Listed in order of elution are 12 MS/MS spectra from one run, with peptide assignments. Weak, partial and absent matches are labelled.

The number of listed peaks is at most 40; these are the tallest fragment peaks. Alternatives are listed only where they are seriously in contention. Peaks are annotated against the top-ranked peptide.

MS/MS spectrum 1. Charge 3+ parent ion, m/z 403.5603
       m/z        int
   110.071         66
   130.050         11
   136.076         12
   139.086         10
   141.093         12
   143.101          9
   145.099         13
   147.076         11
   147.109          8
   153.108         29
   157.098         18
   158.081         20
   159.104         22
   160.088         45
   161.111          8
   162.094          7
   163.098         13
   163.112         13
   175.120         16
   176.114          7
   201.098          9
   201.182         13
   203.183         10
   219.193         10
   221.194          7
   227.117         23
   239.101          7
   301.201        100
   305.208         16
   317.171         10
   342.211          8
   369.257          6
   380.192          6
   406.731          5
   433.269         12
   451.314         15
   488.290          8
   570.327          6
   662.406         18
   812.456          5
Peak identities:
| m/z | ion |
|---|---|
| 110.07 | immonium H |
| 130.05 | y1-NH3 |
| 147.08 | y1 |
| 342.21 | b3^2 |
| 380.19 | y3-NH3 |
| 406.73 | b4^2 |
| 433.27 | b1 |
| 570.33 | b2 |
| 812.46 | b4 |
ID: (+304.21)-QHIEHLQ 65%

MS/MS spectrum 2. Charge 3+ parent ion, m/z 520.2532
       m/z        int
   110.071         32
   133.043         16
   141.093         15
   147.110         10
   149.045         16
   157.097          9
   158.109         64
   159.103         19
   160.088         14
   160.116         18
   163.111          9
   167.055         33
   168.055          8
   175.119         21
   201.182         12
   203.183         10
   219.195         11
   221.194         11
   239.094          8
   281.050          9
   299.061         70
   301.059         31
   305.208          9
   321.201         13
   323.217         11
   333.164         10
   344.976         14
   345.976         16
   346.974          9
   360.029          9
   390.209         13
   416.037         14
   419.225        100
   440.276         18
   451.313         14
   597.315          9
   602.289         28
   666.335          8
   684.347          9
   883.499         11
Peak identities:
| m/z | ion |
|---|---|
| 133.04 | immonium C(cam) |
| 175.12 | y1 |
| 390.21 | y3 |
| 440.28 | a1 |
| 597.32 | b2 |
| 602.29 | y5 |
| 666.34 | b3-H2O |
| 684.35 | b3 |
ID: (+304.21)-YESLC(+57.02)PDSQR 75%

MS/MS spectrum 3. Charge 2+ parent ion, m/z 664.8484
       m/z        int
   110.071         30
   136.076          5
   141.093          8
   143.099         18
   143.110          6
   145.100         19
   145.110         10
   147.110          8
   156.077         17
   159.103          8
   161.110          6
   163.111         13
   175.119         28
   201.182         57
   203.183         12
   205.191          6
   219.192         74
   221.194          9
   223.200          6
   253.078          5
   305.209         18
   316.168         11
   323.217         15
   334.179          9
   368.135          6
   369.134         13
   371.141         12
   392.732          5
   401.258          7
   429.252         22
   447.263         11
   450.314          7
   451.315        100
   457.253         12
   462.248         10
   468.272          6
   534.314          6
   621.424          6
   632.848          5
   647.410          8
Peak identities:
| m/z | ion |
|---|---|
| 110.07 | immonium H |
| 156.08 | y1 |
| 305.21 | intact tag |
| 392.73 | b5^2 |
| 457.25 | b6^2 |
| 534.31 | b3 |
| 632.85 | precursor-CH4SO^2 |
| 647.41 | b4 |
ID: (+304.21)-GTAIHELM(+15.99)H 65%

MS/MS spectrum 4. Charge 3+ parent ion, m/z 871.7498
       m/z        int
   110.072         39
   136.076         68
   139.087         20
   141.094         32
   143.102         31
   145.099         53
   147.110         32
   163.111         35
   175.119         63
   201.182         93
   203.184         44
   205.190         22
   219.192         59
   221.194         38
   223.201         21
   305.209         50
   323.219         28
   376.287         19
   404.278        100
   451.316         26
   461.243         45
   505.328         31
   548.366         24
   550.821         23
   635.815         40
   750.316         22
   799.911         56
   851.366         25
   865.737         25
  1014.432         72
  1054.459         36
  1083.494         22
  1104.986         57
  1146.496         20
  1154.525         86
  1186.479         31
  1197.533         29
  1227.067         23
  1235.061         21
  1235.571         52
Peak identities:
| m/z | ion |
|---|---|
| 136.08 | immonium Y |
| 175.12 | y1 |
| 376.29 | a1 |
| 404.28 | b1 |
| 461.24 | y4 |
| 505.33 | b2 |
| 550.82 | b7^2 |
| 750.32 | y6 |
| 799.91 | b11^2 |
| 851.37 | y7 |
| 865.74 | precursor-NH3^3 |
| 1014.43 | y8 |
| 1054.46 | y17^2 |
| 1104.99 | y18^2 |
| 1186.48 | y10 |
ID: (+304.21)-VTPVRNEYYGDYTC(+57.02)EATNR with an M+1 precursor 99%
Matched intensity: 42%; Stretches of unproven order: P3-E7, G10-D11, C14-E15, A16-N18

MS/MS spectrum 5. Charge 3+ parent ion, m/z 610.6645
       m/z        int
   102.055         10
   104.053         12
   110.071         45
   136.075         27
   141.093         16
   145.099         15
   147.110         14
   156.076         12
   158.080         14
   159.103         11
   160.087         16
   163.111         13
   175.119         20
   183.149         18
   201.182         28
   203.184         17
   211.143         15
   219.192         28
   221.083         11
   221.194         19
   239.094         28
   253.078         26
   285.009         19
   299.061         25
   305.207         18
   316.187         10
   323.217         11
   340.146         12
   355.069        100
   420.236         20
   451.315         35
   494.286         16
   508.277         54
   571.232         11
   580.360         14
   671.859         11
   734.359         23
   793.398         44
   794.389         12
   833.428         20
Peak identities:
| m/z | ion |
|---|---|
| 102.06 | immonium E |
| 104.05 | immonium M |
| 420.24 | b1 |
| 451.32 | y1 |
| 580.36 | y2 |
| 734.36 | b4 |
| 833.43 | b5 |
ID: (+304.21)-DNAEVMATLEK(+304.21) with an M+1 precursor 70%

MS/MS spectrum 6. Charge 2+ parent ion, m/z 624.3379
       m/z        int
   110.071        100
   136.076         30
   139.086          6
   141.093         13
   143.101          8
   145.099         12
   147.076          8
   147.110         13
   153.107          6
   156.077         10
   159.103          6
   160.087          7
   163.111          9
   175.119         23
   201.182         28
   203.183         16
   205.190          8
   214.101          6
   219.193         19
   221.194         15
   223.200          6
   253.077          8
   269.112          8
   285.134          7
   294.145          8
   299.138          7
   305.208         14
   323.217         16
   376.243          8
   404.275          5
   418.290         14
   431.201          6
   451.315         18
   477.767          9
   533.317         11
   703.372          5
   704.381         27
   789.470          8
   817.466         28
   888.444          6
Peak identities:
| m/z | ion |
|---|---|
| 110.07 | immonium H |
| 147.08 | y1 |
| 294.15 | y2 |
| 305.21 | intact tag |
| 418.29 | b1 |
| 431.20 | y3 |
| 477.77 | b6^2 |
| 533.32 | b2 |
| 704.38 | b4 |
| 789.47 | a5 |
| 817.47 | b5 |
ID: (+304.21)-LDGNLHFQ 99%
Matched intensity: 42%; Specificity: one end was not made by the enzyme; Stretches of unproven order: G3-N4

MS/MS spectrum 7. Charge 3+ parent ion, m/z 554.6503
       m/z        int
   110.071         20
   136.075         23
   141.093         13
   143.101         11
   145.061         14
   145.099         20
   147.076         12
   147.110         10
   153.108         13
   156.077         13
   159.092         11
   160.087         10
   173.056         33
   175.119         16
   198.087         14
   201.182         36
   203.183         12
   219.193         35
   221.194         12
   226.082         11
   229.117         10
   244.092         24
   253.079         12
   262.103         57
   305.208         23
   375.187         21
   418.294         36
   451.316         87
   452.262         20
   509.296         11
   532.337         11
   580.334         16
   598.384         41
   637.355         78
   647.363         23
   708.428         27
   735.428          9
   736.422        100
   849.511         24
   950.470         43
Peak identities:
| m/z | ion |
|---|---|
| 418.29 | b1 |
| 451.32 | y1 |
| 532.34 | b2 |
| 598.38 | y2 |
| 647.36 | b3 |
| 950.47 | b6 |
ID: (+304.21)-LNDTSDLFK(+304.21) with an M+1 precursor 99%
Matched intensity: 24%; Stretches of unproven order: T4-D6

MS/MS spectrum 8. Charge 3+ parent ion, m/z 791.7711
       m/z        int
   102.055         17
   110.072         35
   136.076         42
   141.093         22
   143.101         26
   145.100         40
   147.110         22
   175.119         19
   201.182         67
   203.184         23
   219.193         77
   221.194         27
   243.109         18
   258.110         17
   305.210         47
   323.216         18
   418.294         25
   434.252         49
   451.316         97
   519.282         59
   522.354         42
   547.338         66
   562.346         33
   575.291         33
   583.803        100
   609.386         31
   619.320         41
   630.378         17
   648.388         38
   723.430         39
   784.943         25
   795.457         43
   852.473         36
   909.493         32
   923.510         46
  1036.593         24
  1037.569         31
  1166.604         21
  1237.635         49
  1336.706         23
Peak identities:
| m/z | ion |
|---|---|
| 102.06 | immonium E |
| 243.11 | internal NQ |
| 258.11 | internal QE |
| 434.25 | b1 |
| 451.32 | y1 |
| 522.35 | y2 |
| 547.34 | b2 |
| 609.39 | y3 |
| 630.38 | b3-H2O |
| 648.39 | b3 |
| 723.43 | y4 |
| 795.46 | b4 |
| 852.47 | y5 |
| 909.49 | b5 |
| 923.51 | y6 |
| 1036.59 | y7 |
| 1037.57 | b6 |
| 1166.60 | b7 |
| 1237.64 | b8 |
| 1336.71 | b9 |
ID: (+304.21)-EITFNQEAVLAENSAK(+304.21) with an M+1 precursor 99%
Matched intensity: 49%; Stretches of unproven order: none

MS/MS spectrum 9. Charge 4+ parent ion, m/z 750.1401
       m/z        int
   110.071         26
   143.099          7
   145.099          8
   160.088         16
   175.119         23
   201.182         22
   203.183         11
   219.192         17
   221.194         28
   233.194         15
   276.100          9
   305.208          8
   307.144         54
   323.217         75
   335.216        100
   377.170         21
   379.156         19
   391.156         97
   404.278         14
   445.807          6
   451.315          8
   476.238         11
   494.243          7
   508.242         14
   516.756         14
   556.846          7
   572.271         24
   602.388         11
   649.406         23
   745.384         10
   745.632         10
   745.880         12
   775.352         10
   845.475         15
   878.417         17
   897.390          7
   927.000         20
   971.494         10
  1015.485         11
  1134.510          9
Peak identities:
| m/z | ion |
|---|---|
| 110.07 | immonium H |
| 175.12 | y1 |
| 445.81 | y5^2 |
| 508.24 | b5^2 |
| 572.27 | b6^2 |
| 602.39 | y8^2 |
| 745.38 | precursor-NH3^4 |
| 745.63 | precursor-NH3^4+i |
| 745.88 | precursor-NH3^4+2i |
| 845.48 | y13^2 |
| 878.42 | b4 |
| 927.00 | y14^2 |
| 1015.49 | b5 |
ID: (+304.21)-WEEEHQYGNAEDIAEGIIK(+304.21)R with an M+2 precursor 90%
Matched intensity: 24%; Stretches of unproven order: W1-E4, G8-D12, I13-E15, G16-K19

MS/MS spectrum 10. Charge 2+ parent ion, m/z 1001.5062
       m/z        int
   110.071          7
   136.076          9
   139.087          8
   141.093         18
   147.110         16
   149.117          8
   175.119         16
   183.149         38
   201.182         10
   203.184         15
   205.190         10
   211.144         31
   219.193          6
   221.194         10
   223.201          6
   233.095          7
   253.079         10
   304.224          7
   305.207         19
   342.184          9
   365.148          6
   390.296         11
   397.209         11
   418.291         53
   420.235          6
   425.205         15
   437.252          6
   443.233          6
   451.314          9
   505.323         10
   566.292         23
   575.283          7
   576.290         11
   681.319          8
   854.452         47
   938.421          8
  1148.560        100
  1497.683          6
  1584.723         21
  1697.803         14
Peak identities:
| m/z | ion |
|---|---|
| 136.08 | immonium Y |
| 175.12 | y1 |
| 183.15 | internal PL-CO |
| 211.14 | internal PL |
| 390.30 | a1 |
| 418.29 | b1 |
| 437.25 | y3 |
| 505.32 | b2 |
| 566.29 | y4 |
| 681.32 | y5 |
| 854.45 | b5 |
| 938.42 | y8 |
| 1148.56 | y10 |
| 1497.68 | y13 |
| 1584.72 | y14 |
ID: (+304.21)-ISSFDPLGAEDEVYR 99%
Matched intensity: 61%; Specificity: one end was not made by the enzyme; Stretches of unproven order: S3-D5, P6-L7, G8-E10, V13-Y14

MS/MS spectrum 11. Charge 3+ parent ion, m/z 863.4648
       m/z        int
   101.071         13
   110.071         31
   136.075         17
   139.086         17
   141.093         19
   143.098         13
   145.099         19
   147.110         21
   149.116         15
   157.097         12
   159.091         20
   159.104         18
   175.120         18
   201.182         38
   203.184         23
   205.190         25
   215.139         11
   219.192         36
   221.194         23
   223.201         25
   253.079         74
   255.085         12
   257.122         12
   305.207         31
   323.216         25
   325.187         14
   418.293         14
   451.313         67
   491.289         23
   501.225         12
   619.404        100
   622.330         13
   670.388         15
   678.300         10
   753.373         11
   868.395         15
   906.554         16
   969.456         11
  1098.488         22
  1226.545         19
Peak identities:
| m/z | ion |
|---|---|
| 101.07 | immonium Q |
| 159.09 | immonium W |
| 451.31 | y1 |
| 491.29 | b1 |
| 619.40 | y3 |
| 622.33 | b2 |
| 753.37 | b3 |
| 868.40 | b4 |
| 906.55 | y6 |
| 1098.49 | b6 |
| 1226.55 | b7 |
ID: (+304.21)-WMMDTEQQLTISSLPAK(+304.21) with an M+1 precursor 90%; alternatively (+304.21)-WMMDTEQQ(+0.98)LTISSLPAK(+304.21) 5%
Matched intensity: 34%; Stretches of unproven order: T5-E6, Q8-I11, S12-L14, P15-A16

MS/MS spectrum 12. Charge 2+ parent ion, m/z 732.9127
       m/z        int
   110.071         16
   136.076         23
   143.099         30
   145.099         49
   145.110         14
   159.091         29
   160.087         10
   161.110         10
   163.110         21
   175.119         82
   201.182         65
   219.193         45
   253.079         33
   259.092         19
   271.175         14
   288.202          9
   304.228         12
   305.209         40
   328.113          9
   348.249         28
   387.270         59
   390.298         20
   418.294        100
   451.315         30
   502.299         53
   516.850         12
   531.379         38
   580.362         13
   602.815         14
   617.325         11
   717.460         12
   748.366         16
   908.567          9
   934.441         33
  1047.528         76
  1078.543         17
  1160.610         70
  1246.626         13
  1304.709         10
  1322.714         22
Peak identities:
| m/z | ion |
|---|---|
| 159.09 | immonium W |
| 175.12 | y1 |
| 271.18 | y2-NH3 |
| 288.20 | y2 |
| 387.27 | y3 |
| 390.30 | a1 |
| 418.29 | b1 |
| 502.30 | y4 |
| 531.38 | b2 |
| 617.33 | y5 |
| 717.46 | b3 |
| 748.37 | y6 |
| 934.44 | y7 |
| 1047.53 | y8 |
| 1078.54 | b6 |
ID: (+304.21)-ILWMDDVIR 99%
Matched intensity: 48%; Specificity: one end was not made by the enzyme; Stretches of unproven order: none

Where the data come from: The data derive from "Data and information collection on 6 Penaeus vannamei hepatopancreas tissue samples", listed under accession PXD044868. Sampled organism(s): Penaeus vannamei. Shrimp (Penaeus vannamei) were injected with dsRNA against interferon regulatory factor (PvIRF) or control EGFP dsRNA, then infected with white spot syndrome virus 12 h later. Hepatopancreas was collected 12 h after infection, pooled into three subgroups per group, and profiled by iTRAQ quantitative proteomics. Sample details: material: hepatopancreas; treatment: white spot syndrome virus infection; time: 12 h post infection. Proteolytic enzyme: trypsin. Source instrument: Q Exactive HF.